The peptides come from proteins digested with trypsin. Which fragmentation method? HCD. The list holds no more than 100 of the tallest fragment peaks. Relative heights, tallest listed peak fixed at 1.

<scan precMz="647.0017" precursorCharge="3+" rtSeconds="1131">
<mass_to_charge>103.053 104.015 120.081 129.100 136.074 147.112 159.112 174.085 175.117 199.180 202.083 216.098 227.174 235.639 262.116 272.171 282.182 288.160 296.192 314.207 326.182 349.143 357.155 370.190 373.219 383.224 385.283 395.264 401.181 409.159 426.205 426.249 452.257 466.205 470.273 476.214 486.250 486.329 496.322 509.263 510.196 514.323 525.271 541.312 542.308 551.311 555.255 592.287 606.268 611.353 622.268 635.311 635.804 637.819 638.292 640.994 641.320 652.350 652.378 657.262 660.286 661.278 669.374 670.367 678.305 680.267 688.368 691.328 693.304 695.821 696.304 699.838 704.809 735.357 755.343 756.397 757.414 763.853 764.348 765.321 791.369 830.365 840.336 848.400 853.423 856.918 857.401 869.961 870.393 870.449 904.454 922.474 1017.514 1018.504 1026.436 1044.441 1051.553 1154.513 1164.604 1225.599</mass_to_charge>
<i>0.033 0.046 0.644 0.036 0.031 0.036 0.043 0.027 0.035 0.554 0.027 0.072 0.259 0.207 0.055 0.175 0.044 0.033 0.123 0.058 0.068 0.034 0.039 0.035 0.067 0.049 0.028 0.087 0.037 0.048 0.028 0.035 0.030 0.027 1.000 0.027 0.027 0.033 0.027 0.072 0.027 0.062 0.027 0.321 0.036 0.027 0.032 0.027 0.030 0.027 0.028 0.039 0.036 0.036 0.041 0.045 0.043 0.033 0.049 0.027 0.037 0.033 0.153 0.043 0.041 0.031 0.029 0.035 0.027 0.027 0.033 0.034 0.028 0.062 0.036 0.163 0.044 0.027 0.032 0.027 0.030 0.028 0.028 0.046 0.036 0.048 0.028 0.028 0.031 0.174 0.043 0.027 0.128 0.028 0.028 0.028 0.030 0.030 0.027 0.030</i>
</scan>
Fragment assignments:
175.117: y1 +R
272.171: y2 +P
373.219: y3 +T
470.273: y4 +P
235.639: y4++
541.312: y5 +A
669.374: y6 +Q
756.397: y7 +S
870.449: y8 +N
1017.514: y9 +F
509.263: y9++
763.853: y13++
856.918: y15++ +SV
227.174: b2 +II
314.207: b3 +S
514.323: b5 +VT
688.368: b6 +C[+71.0371]
922.474: b8 +SF
452.257: y4-H2O
652.350: y6-NH3
326.182: y6-H2O++
370.190: y7-NH3++
853.423: y8-NH3
704.809: y12-NH3++
755.343: y13-NH3++
848.400: y15-NH3++
296.192: b3-H2O
395.264: b4-H2O
496.322: b5-H2O
670.367: b6-H2O
904.454: b8-H2O
199.180: a2
486.329: a5
640.994: precursor-H2O+++
641.320: precursor-NH3+++
202.083: internal NS
216.098: internal SQ
262.116: internal FN
120.081: Imm-F
764.348: y13++ isotope
Hits:
#1 IISVTC[+71.0371]SFFNSQAPTPR (confidence 0.90)
Precursor mass error: +8.4 ppm | Precursor neutral mass: 1937.983 Da | Order not shown by the fragments: S7-F8